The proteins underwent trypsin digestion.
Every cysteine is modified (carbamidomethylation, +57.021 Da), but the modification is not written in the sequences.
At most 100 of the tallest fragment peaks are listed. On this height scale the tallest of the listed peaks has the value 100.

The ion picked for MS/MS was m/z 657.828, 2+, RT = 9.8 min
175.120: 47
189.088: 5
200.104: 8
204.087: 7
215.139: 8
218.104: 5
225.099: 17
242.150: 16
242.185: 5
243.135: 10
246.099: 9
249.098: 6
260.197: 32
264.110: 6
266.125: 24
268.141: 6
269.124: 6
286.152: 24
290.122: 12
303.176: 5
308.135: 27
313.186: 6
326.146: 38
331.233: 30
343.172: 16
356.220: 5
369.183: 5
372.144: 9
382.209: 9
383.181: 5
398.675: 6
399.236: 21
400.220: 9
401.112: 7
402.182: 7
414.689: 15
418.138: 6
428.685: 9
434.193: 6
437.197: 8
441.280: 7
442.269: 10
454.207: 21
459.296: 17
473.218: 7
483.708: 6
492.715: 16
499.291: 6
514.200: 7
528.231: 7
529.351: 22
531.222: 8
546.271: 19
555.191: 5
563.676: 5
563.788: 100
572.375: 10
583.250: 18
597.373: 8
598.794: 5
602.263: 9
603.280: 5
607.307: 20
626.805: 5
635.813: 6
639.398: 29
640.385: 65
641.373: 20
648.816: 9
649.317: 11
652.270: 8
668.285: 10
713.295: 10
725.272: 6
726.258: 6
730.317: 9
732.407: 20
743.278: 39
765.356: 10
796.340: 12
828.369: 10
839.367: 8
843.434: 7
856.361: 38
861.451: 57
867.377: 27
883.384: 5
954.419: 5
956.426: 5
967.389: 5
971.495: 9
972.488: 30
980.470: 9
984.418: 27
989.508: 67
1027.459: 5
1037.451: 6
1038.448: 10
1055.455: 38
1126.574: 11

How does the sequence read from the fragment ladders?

A neutral mass of 1313.641 Da follows from the precursor at m/z 657.828 with charge 2+.

Stepping through the y ions from the C-terminus, beginning from water plus a proton (19.018):
y2 260.197: +241.179 = possibly K + L/I (order not shown)
y3 331.233: +71.036 = A
y4 459.296: +128.063 = Q
y5 572.375: +113.079 = L/I
y6 732.407: +160.032 = C(+57.02)
y7 861.451: +129.044 = E
y8 989.508: +128.057 = Q
y9 1126.574: +137.066 = H
Step from the final y ion to the whole peptide (MH+): 188.07 = possibly G + M, or S + T (order not shown)

b series | from N-terminus | start H+ (1.007):
b2 189.088: +188.081 = possibly G + M, or S + T (order not shown)
b3 326.146: +137.058 = H
b4 454.207: +128.061 = Q
b5 583.250: +129.043 = E
b6 743.278: +160.028 = C(+57.02)
b7 856.361: +113.083 = L/I
b8 984.418: +128.057 = Q
b9 1055.455: +71.037 = A
How far from the last b ion to MH+ minus water? 241.18 = possibly K + L/I (order not shown)

So far the sequence reads {188.081}HQECLQA{241.179}, with masses in place of the unread parts. Read L as L or I.

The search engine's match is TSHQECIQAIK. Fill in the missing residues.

188.081: TS, 188.080 by calculation
241.179: IK, 241.179 by calculation
Whole peptide: calculated 1313.640 Da, measured 1313.641.

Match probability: 0.99
Labelled peaks: b2 at 189.088; internal-QA at 200.104; internal-SH at 225.099; internal-IQ at 242.150; y2-H2O at 242.185; y2 at 260.197; internal-HQ at 266.125; b3-H2O at 308.135; internal-IQA at 313.186; b3 at 326.146; y3 at 331.233; b6²⁺ at 372.144; internal-CIQ at 402.182; internal-QEC at 418.138; b7²⁺ at 428.685; y4-H2O at 441.280; y4-NH3 at 442.269; b4 at 454.207; y4 at 459.296; internal-CIQA at 473.218; b8-H2O²⁺ at 483.708; b8²⁺ at 492.715; b9²⁺ at 528.231; internal-QECI at 531.222; y9²⁺ at 563.788; y5 at 572.375; b5 at 583.250; y10-NH3²⁺ at 598.794; y10²⁺ at 607.307; p-H2O²⁺ at 648.816; p-NH3²⁺ at 649.317; b6-H2O at 725.272; b6-NH3 at 726.258; y6 at 732.407; b6 at 743.278; a7 at 828.369; y7-H2O at 843.434; b7 at 856.361; y7 at 861.451; a8 at 956.426; b8-NH3 at 967.389; y8-H2O at 971.495; y8-NH3 at 972.488; b8 at 984.418; y8 at 989.508; a9 at 1027.459; b9-H2O at 1037.451; b9-NH3 at 1038.448; b9 at 1055.455; y9 at 1126.574